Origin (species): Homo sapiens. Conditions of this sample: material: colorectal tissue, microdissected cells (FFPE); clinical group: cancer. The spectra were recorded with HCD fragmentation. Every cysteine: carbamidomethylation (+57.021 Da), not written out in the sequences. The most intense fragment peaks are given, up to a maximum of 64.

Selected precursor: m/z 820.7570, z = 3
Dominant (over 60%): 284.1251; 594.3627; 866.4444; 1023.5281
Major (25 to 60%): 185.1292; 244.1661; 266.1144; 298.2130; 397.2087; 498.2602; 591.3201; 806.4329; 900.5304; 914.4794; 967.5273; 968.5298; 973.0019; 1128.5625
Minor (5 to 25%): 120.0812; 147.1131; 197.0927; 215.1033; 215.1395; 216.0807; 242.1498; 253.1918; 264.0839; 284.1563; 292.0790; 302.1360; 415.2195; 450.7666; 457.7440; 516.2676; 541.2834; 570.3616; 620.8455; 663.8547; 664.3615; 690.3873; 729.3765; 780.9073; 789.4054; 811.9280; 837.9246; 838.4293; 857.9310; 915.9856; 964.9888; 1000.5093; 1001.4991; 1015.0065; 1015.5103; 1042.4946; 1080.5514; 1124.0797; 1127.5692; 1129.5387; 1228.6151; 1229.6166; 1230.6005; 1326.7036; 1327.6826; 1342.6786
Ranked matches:
1. (ac)-ATSLTNVGNSFSGPANPLVSRSNK [high, 99%]
Modifications: acetylation on the N-terminus; Monoisotopic mass: 2459.2405 Da; Share of listed intensity explained: 50%; Backbone bonds with an ion: 13 of 23; Protein's organism: Homo sapiens; Observed mass: 2459.249 Da
Fragment ions: 120.08 [imm(F)], 147.11 [y1], 197.09 [b2-H2O], 215.10 [b2], 215.14 [int(LT)], 284.13 [b3-H2O], 302.14 [b3], 397.21 [b4-H2O], 415.22 [b4], 450.77 [y8 2+], 498.26 [b5-H2O], 516.27 [b5], 591.32 [y5], 663.85 [y13 2+], 664.36 [y13 2+ 13C], 690.39 [y6], 729.38 [b7], 780.91 [y15 2+], 837.92 [y16 2+], 838.43 [y16 2+ 13C], 857.93 [y17-NH3 2+], 866.44 [y17 2+], 900.53 [y8], 915.99 [y18 2+], 973.00 [y19 2+], 1015.01 [y20-NH3 2+], 1015.51 [y20-NH3 2+ 13C], 1023.53 [y20 2+], 1326.70 [y13]